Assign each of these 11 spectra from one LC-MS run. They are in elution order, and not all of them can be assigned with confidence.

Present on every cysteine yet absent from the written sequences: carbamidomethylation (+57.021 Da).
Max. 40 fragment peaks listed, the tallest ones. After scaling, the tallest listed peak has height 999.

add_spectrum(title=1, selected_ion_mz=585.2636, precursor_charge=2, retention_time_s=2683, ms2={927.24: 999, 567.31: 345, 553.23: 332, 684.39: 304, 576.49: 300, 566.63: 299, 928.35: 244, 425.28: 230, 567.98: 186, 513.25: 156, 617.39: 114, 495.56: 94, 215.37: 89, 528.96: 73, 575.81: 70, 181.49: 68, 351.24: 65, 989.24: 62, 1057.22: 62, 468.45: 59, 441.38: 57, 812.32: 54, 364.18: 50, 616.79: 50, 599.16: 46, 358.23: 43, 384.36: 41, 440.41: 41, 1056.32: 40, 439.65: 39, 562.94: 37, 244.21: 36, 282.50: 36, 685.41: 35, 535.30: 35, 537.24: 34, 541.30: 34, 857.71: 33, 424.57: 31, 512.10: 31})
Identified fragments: 425.28 [y3 +EDR[Label:13C(6)]], 553.23 [y4 +Q], 684.39 [y5 +M], 812.32 [y6 +Q], 927.24 [y7 +D], 1056.32 [y8 +E], 528.96 [y8++], 358.23 [b3 +LED], 617.39 [b5 +QM], 989.24 [b8 +QED], 535.30 [y4-H2O], 599.16 [b5-H2O], 215.37 [a2], 576.49 [prec-H2O++], 685.41 [y5 isotope], 928.35 [y7 isotope]
Ranked matches:
#1 LEDQMQEDR[Label:13C(6)], probability 99%
PTMs: a heavy SILAC label on R9
Calculated mass: 1168.5126 Da
Organism: Mus musculus
Order not shown by the fragments: E7-D8

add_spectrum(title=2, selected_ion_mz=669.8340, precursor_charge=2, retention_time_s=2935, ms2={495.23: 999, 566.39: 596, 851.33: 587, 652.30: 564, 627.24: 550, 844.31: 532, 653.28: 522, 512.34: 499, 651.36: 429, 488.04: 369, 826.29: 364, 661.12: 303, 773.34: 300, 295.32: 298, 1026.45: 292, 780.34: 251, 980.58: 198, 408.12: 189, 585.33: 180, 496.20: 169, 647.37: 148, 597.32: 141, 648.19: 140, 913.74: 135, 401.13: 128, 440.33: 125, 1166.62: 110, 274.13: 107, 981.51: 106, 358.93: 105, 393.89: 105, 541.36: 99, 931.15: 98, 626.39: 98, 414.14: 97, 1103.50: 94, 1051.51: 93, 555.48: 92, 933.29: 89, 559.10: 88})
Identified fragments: 295.32 [y2 +NR[Label:13C(6)]], 408.12 [y3 +L], 495.23 [y4 +S], 566.39 [y5 +A], 780.34 [y7 +DV], 851.33 [y8 +A], 980.58 [y9 +E], 1051.51 [y10 +A], 1166.62 [y11 +D], 358.93 [b4], 488.04 [b5 +E], 559.10 [b6 +A], 773.34 [b8 +DV], 844.31 [b9 +A], 931.15 [b10 +S], 647.37 [y6-H2O], 826.29 [b9-H2O], 1026.45 [b11-H2O], 661.12 [prec-H2O++], 496.20 [y4 isotope], 981.51 [y9 isotope]
Ranked matches:
#1 ATDAEADVASLNR[Label:13C(6)], probability 99%
PTMs: a heavy SILAC label on R13
Calculated mass: 1337.6519 Da
Order not shown by the fragments: A1-T2, D7-V8, N12-R13

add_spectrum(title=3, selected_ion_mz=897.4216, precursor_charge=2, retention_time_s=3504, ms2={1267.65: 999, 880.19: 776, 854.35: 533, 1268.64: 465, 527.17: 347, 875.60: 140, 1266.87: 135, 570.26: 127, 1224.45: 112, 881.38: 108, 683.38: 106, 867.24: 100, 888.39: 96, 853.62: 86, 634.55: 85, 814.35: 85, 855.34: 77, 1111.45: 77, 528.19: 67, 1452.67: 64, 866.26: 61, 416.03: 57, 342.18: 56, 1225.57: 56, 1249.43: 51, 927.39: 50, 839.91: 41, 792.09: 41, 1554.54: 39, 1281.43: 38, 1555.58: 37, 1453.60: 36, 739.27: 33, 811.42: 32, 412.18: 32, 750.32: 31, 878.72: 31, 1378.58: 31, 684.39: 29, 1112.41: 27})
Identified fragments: 570.26 [y6], 683.38 [y7 +L], 814.35 [y8 +M], 927.39 [y9 +L], 1267.65 [y13], 634.55 [y13++], 1452.67 [y15 +GQ], 839.91 [y17++ +PE], 342.18 [b3 +DPE], 527.17 [b5 +GQ], 867.24 [b9], 1111.45 [b11 +LM], 1224.45 [b12 +L], 1281.43 [b13 +G], 1554.54 [b16 +GTD], 1378.58 [y14-NH3], 888.39 [prec-H2O++], 528.19 [b5 isotope], 684.39 [y7 isotope], 1112.41 [b11 isotope], 1225.57 [b12 isotope], 1268.64 [y13 isotope], 1453.60 [y15 isotope], 1555.58 [b16 isotope]
Ranked matches:
#1 DPEGQPGGELMLGGTDSK[Label:13C(6)], probability 99%
PTMs: a heavy SILAC label on K18
Calculated mass: 1792.8245 Da
Order not shown by the fragments: P2-E3, G4-Q5, P6-E9, G14-D16, S17-K18

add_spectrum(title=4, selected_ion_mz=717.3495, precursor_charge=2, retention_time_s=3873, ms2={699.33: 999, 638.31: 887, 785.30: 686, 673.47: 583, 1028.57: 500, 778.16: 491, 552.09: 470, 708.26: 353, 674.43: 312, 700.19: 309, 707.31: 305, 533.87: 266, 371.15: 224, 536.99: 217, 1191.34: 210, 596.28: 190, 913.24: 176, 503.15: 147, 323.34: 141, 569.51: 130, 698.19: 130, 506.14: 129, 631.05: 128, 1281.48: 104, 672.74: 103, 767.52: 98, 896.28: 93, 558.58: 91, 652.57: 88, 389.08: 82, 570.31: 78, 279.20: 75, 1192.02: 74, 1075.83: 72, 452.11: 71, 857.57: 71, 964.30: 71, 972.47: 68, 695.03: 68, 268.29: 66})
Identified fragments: 323.34 [y3 +GLK[Label:13C(6)]], 452.11 [y4 +E], 638.31 [y6 +GE], 785.30 [y7 +F], 913.24 [y8 +Q], 1028.57 [y9 +D], 1191.34 [y10 +Y], 596.28 [y10++], 652.57 [y11++ +I], 1281.48 [b11], 896.28 [y8-NH3], 389.08 [b3-NH3], 503.15 [b4-H2O], 631.05 [b5-H2O], 778.16 [b6-H2O], 964.30 [b8-H2O], 708.26 [prec-H2O++]
Ranked matches:
#1 EIYDQFGEEGLK[Label:13C(6)], probability 99%
PTMs: a heavy SILAC label on K12
Calculated mass: 1432.6818 Da
Organism: Mus musculus
Order not shown by the fragments: G7-E8, G10-L11

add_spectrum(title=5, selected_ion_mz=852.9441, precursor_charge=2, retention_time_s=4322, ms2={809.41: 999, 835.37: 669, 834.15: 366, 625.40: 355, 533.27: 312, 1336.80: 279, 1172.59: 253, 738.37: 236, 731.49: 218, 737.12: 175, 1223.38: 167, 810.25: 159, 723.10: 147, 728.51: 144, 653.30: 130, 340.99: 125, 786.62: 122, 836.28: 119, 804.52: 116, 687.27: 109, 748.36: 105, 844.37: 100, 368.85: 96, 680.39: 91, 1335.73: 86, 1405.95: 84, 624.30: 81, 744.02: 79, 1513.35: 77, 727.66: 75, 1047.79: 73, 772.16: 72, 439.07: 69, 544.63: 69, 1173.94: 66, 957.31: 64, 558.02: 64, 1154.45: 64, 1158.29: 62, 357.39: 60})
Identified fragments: 533.27 [y5], 731.49 [y7 +PT], 1223.38 [y11], 1336.80 [y12 +I], 1172.59 [b11], 786.62 [y15-H2O++], 728.51 [b7-H2O], 1154.45 [b11-H2O], 340.99 [a4]
Ranked matches:
#1 DPGVITYDLPTPPGEK[Label:13C(6)], probability 80%

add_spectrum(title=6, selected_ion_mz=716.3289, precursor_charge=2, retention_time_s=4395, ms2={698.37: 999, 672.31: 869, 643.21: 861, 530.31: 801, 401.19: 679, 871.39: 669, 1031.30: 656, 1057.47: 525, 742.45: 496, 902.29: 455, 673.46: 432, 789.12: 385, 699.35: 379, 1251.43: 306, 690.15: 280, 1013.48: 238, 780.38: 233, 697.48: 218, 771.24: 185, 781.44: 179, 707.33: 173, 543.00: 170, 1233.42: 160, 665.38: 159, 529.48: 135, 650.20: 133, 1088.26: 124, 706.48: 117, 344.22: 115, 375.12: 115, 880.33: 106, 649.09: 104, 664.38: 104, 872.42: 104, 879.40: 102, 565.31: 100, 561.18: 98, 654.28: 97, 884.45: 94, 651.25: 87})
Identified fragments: 344.22 [y2 +YR[Label:13C(6)]], 401.19 [y3 +G], 530.31 [y4 +E], 643.21 [y5 +I], 742.45 [y6 +V], 871.39 [y7 +E], 1057.47 [y8 +W], 529.48 [y8++], 375.12 [b4], 561.18 [b5 +W], 690.15 [b6 +E], 789.12 [b7 +V], 902.29 [b8 +I], 1031.30 [b9 +E], 1088.26 [b10 +G], 1251.43 [b11 +Y], 543.00 [b5-H2O], 771.24 [b7-H2O], 1233.42 [b11-H2O], 707.33 [prec-H2O++], 872.42 [y7 isotope]
Ranked matches:
#1 DDGSWEVIEGYR[Label:13C(6)], probability 99%
PTMs: a heavy SILAC label on R12
Calculated mass: 1430.6410 Da
Organism: Mus musculus
Order not shown by the fragments: D1-S4

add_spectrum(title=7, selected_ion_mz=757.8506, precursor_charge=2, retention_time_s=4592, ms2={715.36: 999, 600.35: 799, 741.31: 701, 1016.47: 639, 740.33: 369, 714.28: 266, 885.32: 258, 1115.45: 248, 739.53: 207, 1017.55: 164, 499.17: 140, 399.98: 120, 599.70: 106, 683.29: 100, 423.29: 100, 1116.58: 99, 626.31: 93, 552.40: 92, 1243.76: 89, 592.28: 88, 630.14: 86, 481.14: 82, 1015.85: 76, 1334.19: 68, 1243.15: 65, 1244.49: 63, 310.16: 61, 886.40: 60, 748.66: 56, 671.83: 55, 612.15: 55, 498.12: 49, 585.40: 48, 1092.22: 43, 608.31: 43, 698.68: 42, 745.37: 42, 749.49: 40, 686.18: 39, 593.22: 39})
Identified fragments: 310.16 [y2 +ER[Label:13C(6)]], 423.29 [y3 +L], 552.40 [y4 +E], 683.29 [y5 +M], 885.32 [y7 +DS], 1016.47 [y8 +M], 1115.45 [y9 +V], 1243.76 [y11 +GA], 671.83 [y12++ +V], 399.98 [b5], 499.17 [b6 +V], 630.14 [b7 +M], 745.37 [b8 +D], 1092.22 [b11 +SME], 481.14 [b6-H2O], 612.15 [b7-H2O], 748.66 [prec-H2O++], 886.40 [y7 isotope], 1017.55 [y8 isotope], 1116.58 [y9 isotope]
Ranked matches:
#1 DGVGAVMDSMELER[Label:13C(6)], probability 99%
PTMs: a heavy SILAC label on R14
Calculated mass: 1513.6848 Da
Organism: Mus musculus
Order not shown by the fragments: D1-G2, G4-A5, E13-R14

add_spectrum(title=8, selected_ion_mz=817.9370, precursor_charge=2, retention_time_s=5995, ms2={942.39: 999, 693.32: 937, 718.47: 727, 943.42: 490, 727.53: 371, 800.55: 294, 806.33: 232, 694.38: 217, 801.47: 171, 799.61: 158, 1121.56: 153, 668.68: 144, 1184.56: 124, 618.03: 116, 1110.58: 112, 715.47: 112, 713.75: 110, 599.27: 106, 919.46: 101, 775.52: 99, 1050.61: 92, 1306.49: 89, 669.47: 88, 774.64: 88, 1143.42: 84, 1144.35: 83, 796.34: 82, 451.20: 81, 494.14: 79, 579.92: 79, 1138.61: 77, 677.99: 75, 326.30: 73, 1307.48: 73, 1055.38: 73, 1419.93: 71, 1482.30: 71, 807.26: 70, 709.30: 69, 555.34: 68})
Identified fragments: 451.20 [y4], 693.32 [y6 +LE], 806.33 [y7 +L], 1050.61 [y9 +DE], 1121.56 [y10 +A], 668.68 [y12++ +DV], 942.39 [b9], 1055.38 [b10 +L], 1184.56 [b11 +E], 694.38 [y6 isotope], 807.26 [y7 isotope], 943.42 [b9 isotope]
Ranked matches:
#1 AEVDVADELLENLAK[Label:13C(6)], probability 99%
PTMs: a heavy SILAC label on K15
Calculated mass: 1633.8506 Da
Organism: Mus musculus
Order not shown by the fragments: A1-V3, D4-V5, D7-E8, N12-K15

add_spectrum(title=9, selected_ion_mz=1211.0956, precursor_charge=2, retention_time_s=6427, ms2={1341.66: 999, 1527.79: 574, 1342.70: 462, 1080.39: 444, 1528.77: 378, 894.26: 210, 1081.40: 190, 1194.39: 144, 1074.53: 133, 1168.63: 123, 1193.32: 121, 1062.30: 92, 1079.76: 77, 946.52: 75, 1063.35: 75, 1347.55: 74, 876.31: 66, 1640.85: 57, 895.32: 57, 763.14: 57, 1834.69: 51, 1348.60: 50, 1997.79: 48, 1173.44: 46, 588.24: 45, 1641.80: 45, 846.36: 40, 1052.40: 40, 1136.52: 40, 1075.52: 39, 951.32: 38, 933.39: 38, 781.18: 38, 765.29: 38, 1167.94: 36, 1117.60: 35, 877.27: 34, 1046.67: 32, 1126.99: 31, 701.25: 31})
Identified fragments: 588.24 [y4], 701.25 [y5 +L], 946.52 [y8 +SSA], 1074.53 [y9 +Q], 1173.44 [y10 +V], 1341.66 [y12 +PA], 1527.79 [y13 +W], 1640.85 [y14 +I], 781.18 [b6], 894.26 [b7 +I], 1080.39 [b8 +W], 1347.55 [b11 +PAV], 763.14 [b6-H2O], 876.31 [b7-H2O], 1062.30 [b8-H2O], 1052.40 [a8], 877.27 [b7-H2O isotope], 895.32 [b7 isotope], 1063.35 [b8-H2O isotope], 1075.52 [y9 isotope], 1081.40 [b8 isotope], 1342.70 [y12 isotope], 1348.60 [b11 isotope], 1528.77 [y13 isotope], 1641.80 [y14 isotope]
Ranked matches:
#1 EFVEEFIWPAVQSSALYEDR[Label:13C(6)], probability 90%
PTMs: a heavy SILAC label on R20
Calculated mass: 2420.1632 Da
Organism: Mus musculus
Order not shown by the fragments: E1-F6, P9-A10, S13-A15, Y17-R20

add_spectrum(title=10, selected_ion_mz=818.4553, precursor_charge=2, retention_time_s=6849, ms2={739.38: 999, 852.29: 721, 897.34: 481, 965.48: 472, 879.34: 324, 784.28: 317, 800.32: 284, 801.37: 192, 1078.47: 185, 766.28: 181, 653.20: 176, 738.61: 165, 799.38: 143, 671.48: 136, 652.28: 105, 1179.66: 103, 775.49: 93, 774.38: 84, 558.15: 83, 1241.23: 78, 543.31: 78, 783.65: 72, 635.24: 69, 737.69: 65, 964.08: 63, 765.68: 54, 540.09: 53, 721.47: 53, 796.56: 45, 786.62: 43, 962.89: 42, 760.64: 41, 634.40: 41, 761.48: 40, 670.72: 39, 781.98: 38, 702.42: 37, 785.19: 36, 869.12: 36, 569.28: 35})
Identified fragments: 543.31 [y5], 739.38 [y7 +PV], 852.29 [y8 +L], 965.48 [y9 +L], 1078.47 [y10 +L], 1179.66 [y11 +T], 558.15 [b5], 671.48 [b6 +L], 784.28 [b7 +L], 897.34 [b8 +L], 540.09 [b5-H2O], 653.20 [b6-H2O], 766.28 [b7-H2O], 879.34 [b8-H2O], 785.19 [b7 isotope]
Ranked matches:
#1 EDVLTLLLPVMGDSK[Label:13C(6)], probability 90%
PTMs: a heavy SILAC label on K15
Calculated mass: 1634.8896 Da
Organism: Mus musculus
Order not shown by the fragments: E1-L4, P9-V10, M11-K15

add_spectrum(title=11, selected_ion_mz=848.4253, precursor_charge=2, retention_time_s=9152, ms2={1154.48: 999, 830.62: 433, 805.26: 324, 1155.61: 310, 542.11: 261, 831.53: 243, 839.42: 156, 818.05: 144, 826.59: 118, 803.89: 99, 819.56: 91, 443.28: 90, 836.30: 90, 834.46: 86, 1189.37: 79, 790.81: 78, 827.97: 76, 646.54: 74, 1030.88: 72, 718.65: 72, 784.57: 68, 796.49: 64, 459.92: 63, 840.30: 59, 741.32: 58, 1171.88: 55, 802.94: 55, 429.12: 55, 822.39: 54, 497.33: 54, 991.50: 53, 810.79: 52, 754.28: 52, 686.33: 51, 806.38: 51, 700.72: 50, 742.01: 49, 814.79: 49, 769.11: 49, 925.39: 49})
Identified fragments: none made
Ranked matches: no reliable match

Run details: Organism: Mus musculus. TtT/GF cells SILAC-labelled (light Arg/Lys vs 13C6 Arg/Lys); vehicle (light) mixed with TGFβ or SB431542 (heavy) samples; proteins fractionated into about 24 fractions; LC-MS/MS on LTQ Orbitrap. enzyme=trypsin. Acquisition instrument: LTQ Orbitrap. Fragment masses are of low resolution, good to about 0.5 m/z.